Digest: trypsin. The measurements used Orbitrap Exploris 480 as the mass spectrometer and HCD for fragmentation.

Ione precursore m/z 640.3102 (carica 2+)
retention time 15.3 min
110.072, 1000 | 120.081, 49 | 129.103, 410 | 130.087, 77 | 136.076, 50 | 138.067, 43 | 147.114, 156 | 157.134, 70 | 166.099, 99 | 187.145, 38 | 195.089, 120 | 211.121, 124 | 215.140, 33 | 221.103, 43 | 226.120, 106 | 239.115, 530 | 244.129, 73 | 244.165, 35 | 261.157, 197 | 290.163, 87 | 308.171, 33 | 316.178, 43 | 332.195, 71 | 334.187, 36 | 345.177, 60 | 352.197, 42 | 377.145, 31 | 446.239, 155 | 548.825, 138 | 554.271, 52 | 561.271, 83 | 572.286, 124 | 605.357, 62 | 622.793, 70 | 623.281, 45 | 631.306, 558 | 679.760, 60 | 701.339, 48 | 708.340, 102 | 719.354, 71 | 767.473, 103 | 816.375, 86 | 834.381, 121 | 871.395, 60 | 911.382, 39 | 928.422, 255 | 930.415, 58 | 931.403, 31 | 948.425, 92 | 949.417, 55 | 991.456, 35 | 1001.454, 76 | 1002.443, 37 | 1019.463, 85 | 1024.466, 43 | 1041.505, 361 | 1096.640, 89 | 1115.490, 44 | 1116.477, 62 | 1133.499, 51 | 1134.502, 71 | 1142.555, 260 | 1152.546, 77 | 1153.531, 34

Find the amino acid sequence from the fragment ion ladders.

The precursor appears at m/z 640.3102 with charge 2+; its neutral mass is 1278.606 Da.

Reading the y ions from the C-terminus, with water plus a proton (19.018) as the start:
y1 147.114: +128.096 = K
y2 261.157: +114.043 = N
y3 332.195: +71.038 = A
y4 446.239: +114.044 = N
y5 561.271: +115.032 = D
y6 708.340: +147.069 = F
y7 871.395: +163.055 = Y
y8 928.422: +57.027 = G
y9 1041.505: +113.083 = L/I
y10 1142.555: +101.050 = T
From: last y ion; to: whole peptide (MH+); difference: 137.06 = H

b ladder, starting at 1.007 for a proton, read from the N-terminus:
b2 239.115: +238.108 = a mass that would fit H + T
b3 352.197: +113.082 = L/I
b5 572.286: +220.089 = a mass that would fit G + Y
b6 719.354: +147.068 = F
b7 834.381: +115.027 = D
b8 948.425: +114.044 = N
b9 1019.463: +71.038 = A
b10 1133.499: +114.036 = N
Whole peptide (MH+, less water) minus the last b ion: 128.10 = K

Peptide: HTLGYFDNANK | calculated mass: 1278.599 Da. The mass differences alone cannot distinguish L from I.

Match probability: 0.99
Fragment annotation: H immonium 110.072; F immonium 120.081; y1-H2O+ 129.103; y1-NH3+ 130.087; Y immonium 136.076; y1+ 147.114; TL-CO internal 187.145; a2+ 211.121; TL internal 215.140; b2-H2O+ 221.103; b2+ 239.115; y2-NH3+ 244.129; y2+ 261.157; y3+ 332.195; b3-H2O+ 334.187; b3+ 352.197; FDN internal 377.145; y4+ 446.239; b5-H2O+ 554.271; y5+ 561.271; b5+ 572.286; prec-H2O++ 631.306; b6-H2O+ 701.339; y6+ 708.340; b6+ 719.354; b7-H2O+ 816.375; b7+ 834.381; y7+ 871.395; y8+ 928.422; b8-H2O+ 930.415; b8-NH3+ 931.403; b8+ 948.425; b9-H2O+ 1001.454; b9-NH3+ 1002.443; b9+ 1019.463; y9+ 1041.505; b10-H2O+ 1115.490; b10-NH3+ 1116.477; b10+ 1133.499; b10+ M+1 1134.502; y10+ 1142.555